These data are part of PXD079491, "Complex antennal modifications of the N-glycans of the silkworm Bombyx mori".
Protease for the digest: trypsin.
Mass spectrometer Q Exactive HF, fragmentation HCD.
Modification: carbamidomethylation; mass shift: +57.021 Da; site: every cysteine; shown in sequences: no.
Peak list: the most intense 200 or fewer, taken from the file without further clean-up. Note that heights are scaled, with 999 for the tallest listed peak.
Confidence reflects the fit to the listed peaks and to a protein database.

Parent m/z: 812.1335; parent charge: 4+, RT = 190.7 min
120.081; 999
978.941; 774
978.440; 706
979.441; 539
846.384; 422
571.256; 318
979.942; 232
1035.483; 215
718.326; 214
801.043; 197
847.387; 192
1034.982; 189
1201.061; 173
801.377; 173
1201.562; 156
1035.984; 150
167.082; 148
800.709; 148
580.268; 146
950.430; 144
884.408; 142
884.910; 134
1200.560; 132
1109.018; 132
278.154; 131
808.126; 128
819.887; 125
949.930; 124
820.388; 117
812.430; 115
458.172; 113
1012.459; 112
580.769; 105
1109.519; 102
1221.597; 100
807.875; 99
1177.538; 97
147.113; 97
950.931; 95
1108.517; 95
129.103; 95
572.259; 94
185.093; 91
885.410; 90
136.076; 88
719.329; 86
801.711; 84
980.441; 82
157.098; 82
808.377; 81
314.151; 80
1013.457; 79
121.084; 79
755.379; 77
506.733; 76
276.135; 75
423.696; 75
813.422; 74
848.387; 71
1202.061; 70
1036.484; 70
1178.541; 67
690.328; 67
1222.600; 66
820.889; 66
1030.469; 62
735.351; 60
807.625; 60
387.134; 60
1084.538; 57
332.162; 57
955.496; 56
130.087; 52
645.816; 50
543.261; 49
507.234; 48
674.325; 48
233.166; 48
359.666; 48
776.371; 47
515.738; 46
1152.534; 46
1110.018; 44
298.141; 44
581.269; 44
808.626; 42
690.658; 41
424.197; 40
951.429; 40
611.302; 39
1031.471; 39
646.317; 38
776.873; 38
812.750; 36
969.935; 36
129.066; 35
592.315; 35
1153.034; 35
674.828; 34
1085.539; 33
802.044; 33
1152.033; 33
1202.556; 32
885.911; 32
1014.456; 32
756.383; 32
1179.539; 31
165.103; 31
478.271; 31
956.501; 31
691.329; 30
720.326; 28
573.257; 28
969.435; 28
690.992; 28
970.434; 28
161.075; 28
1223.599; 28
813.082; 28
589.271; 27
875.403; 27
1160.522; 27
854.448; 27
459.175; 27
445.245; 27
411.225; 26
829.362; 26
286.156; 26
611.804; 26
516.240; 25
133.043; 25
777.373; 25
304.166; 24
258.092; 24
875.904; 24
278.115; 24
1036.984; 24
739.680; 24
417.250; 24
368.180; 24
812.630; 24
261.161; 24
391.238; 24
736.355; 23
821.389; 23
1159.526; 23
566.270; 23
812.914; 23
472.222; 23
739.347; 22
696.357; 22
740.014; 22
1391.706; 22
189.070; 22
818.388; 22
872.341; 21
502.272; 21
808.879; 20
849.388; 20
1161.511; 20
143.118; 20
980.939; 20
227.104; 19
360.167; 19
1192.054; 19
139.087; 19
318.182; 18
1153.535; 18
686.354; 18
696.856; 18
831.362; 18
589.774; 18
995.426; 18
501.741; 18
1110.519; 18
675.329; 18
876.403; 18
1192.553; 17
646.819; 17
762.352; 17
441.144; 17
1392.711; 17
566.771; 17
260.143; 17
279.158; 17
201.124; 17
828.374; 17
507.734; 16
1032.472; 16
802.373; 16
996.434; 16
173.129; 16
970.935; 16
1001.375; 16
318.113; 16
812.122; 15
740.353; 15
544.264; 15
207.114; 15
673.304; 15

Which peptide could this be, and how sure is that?
CPEALFQPSFLGMESCGIHETVYNSIMK [85%]; alternatively PCEALFQPSFLGMESCGIHETVYNSIMK [10%]
The peaks leave doubt about the order of one residue pair.

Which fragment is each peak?
120.081 immonium F | 121.084 immonium F 13C | 129.103 y1-H2O | 130.087 y1-NH3 | 133.043 a1 | 136.076 immonium Y | 147.113 y1 | 157.098 internal-PS-CO | 161.075 internal-GM-CO | 167.082 internal-PS-H2O | 173.129 internal-TV-CO | 185.093 internal-PS | 189.070 internal-GM | 201.124 internal-TV | 227.104 internal-PE | 233.166 internal-LF-CO | 258.092 b2 | 260.143 y2-H2O | 261.161 internal-LF | 276.135 internal-FQ | 278.115 internal-YN | 278.154 y2 | 279.158 y2 13C | 298.141 internal-PEA | 314.151 internal-PSF-H2O | 318.113 internal-GME | 318.182 internal-FLG | 332.162 internal-PSF | 387.134 b3 | 391.238 y3 | 411.225 internal-PEAL | 445.245 internal-PSFL | 458.172 b4 | 459.175 b4 13C | 478.271 y4 | 543.261 a5 | 544.264 a5 13C | 571.256 b5 | 572.259 b5 13C | 573.257 b5 13C2 | 592.315 y5 | 611.302 y10²⁺ | 611.804 y10²⁺ 13C | 686.354 internal-PEALFQ | 690.328 y18³⁺ | 690.658 y18³⁺ 13C | 690.992 y18³⁺ 13C2 | 691.329 y18³⁺ 13C3 | 696.357 y12²⁺ | 696.856 y12²⁺ 13C | 718.326 b6 | 719.329 b6 13C | 720.326 b6 13C2 | 739.347 y19³⁺ | 739.680 y19³⁺ 13C | 740.014 y19³⁺ 13C2 | 740.353 y19³⁺ 13C3 | 755.379 y6 | 756.383 y6 13C | 776.371 y13²⁺ | 776.873 y13²⁺ 13C | 777.373 y13²⁺ 13C2 | 800.709 y21³⁺ | 801.043 y21³⁺ 13C | 801.377 y21³⁺ 13C2 | 801.711 y21³⁺ 13C3 | 807.625 prec-H2O⁴⁺ | 807.875 prec-NH3⁴⁺ | 808.126 prec-NH3⁴⁺ 13C | 808.377 prec-NH3⁴⁺ 13C2 | 808.626 prec-NH3⁴⁺ 13C3 | 818.388 a7 | 819.887 y14²⁺ | 820.388 y14²⁺ 13C | 820.889 y14²⁺ 13C2 | 821.389 y14²⁺ 13C3 | 828.374 b7-H2O | 829.362 b7-NH3 | 846.384 b7 | 847.387 b7 13C | 848.387 b7 13C2 | 849.388 b7 13C3 | 854.448 y7 | 875.403 y15-H2O²⁺ | 875.904 y15-H2O²⁺ 13C | 876.403 y15-H2O²⁺ 13C2 | 884.408 y15²⁺ | 884.910 y15²⁺ 13C | 885.410 y15²⁺ 13C2 | 885.911 y15²⁺ 13C3 | 949.930 y16²⁺ | 950.430 y16²⁺ 13C | 950.931 y16²⁺ 13C2 | 951.429 y16²⁺ 13C3 | 955.496 y8 | 956.501 y8 13C | 969.435 y17-H2O²⁺ | 969.935 y17-H2O²⁺ 13C | 970.434 y17-H2O²⁺ 13C2 | 970.935 y17-H2O²⁺ 13C3 | 978.440 y17²⁺ | 978.941 y17²⁺ 13C | 979.441 y17²⁺ 13C2 | 979.942 y17²⁺ 13C3 | 1012.459 b9-H2O | 1013.457 b9-H2O 13C | 1014.456 b9-H2O 13C2 | 1030.469 b9 | 1031.471 b9 13C | 1032.472 b9 13C2 | 1034.982 y18²⁺ | 1035.483 y18²⁺ 13C | 1035.984 y18²⁺ 13C2 | 1036.484 y18²⁺ 13C3 | 1084.538 y9 | 1085.539 y9 13C | 1108.517 y19²⁺ | 1109.018 y19²⁺ 13C | 1109.519 y19²⁺ 13C2 | 1110.018 y19²⁺ 13C3 | 1152.033 y20²⁺ | 1152.534 y20²⁺ 13C | 1153.034 y20²⁺ 13C2 | 1153.535 y20²⁺ 13C3 | 1159.526 b10-H2O | 1160.522 b10-NH3 | 1177.538 b10 | 1178.541 b10 13C | 1179.539 b10 13C2 | 1192.054 y21-NH3²⁺ | 1192.553 y21-NH3²⁺ 13C | 1200.560 y21²⁺ | 1201.061 y21²⁺ 13C | 1201.562 y21²⁺ 13C2 | 1202.061 y21²⁺ 13C3 | 1221.597 y10 | 1222.600 y10 13C | 1223.599 y10 13C2 | 1391.706 y12 | 1392.711 y12 13C

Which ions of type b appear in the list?
b2, b3, b4, b5, b6, b7, b9 and b10.